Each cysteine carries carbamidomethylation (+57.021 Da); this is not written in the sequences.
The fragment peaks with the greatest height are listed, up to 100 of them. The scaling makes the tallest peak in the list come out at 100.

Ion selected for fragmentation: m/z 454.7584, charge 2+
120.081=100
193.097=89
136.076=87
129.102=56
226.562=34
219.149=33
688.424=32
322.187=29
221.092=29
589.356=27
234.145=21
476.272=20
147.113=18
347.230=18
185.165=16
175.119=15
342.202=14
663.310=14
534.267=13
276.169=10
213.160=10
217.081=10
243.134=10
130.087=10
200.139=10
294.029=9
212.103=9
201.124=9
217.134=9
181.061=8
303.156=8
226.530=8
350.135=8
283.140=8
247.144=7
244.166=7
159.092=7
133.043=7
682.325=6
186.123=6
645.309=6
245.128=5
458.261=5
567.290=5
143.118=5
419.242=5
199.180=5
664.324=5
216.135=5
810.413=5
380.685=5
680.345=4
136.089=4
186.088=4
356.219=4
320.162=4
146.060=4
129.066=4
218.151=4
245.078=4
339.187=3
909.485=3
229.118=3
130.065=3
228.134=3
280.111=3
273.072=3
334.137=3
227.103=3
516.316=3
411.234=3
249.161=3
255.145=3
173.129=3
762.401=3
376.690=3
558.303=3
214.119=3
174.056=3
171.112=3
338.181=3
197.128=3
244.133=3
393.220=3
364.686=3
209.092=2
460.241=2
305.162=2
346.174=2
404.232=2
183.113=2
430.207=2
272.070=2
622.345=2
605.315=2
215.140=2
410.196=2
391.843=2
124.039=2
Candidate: GYVIELSK (prob. 0.99)
Chemical formula: C42H69N9O13 | Monoisotopic mass: 907.5015 Da | Mass error: +0.8 ppm | Share of listed intensity explained: 43% | Backbone bonds with an ion: 6 of 7 | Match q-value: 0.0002 | Protein match: PDZ domain-containing protein (Ferpe_0387, H9UAI4) | Organism: Fervidobacterium pennivorans | Residues whose order the peaks leave open: G1-Y2
Fragment assignments: 147.11 -> y1 +K, 234.15 -> y2 +S, 347.23 -> y3 +L, 476.27 -> y4 +E, 589.36 -> y5 +I, 688.42 -> y6 +V, 221.09 -> b2 +GY, 320.16 -> b3 +V, 762.40 -> b7, 129.10 -> y1-H2O, 130.09 -> y1-NH3, 216.14 -> y2-H2O, 458.26 -> y4-H2O, 193.10 -> a2, 342.20 -> internal VIE, 356.22 -> internal IEL, 136.08 -> Y immonium

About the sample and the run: The sample analysed here came from Fervidobacterium pennivorans DSM 9078. Cleavage enzyme: trypsin. The experiment used Orbitrap Exploris 480 as its mass spectrometer.